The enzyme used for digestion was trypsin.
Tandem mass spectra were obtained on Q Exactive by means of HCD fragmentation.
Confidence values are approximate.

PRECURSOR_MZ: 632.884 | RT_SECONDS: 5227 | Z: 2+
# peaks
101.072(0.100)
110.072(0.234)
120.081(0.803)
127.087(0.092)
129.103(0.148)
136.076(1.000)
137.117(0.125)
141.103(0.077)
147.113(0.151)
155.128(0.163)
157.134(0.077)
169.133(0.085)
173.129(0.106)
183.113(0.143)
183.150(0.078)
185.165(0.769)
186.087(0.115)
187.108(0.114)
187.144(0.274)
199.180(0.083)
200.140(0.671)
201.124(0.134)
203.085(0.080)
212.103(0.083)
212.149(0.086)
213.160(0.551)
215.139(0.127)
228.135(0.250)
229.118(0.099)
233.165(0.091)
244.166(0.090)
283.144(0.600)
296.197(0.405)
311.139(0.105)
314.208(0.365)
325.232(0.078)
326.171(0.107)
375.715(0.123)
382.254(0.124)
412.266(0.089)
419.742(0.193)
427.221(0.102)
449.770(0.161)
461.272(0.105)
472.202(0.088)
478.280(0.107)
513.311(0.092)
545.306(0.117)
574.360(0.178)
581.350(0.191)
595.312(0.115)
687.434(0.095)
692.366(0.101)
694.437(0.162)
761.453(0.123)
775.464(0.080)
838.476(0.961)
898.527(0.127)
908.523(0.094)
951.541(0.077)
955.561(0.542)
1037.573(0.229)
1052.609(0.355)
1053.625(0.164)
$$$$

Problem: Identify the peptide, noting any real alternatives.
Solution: LVTLPDITSVAK(+8.01) - secure

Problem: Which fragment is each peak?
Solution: 137.117 is y1-H2O+ | 155.128 is y1+ | 185.165 is a2+ | 213.160 is b2+ | 296.197 is b3-H2O+ | 314.208 is b3+ | 325.232 is y3+ | 326.171 is internal LPD | 412.266 is y4+ | 419.742 is y8++ | 427.221 is internal TLPD | 513.311 is y5+ | 838.476 is y8+ | 1052.609 is y10+

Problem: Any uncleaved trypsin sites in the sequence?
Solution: Count: 0.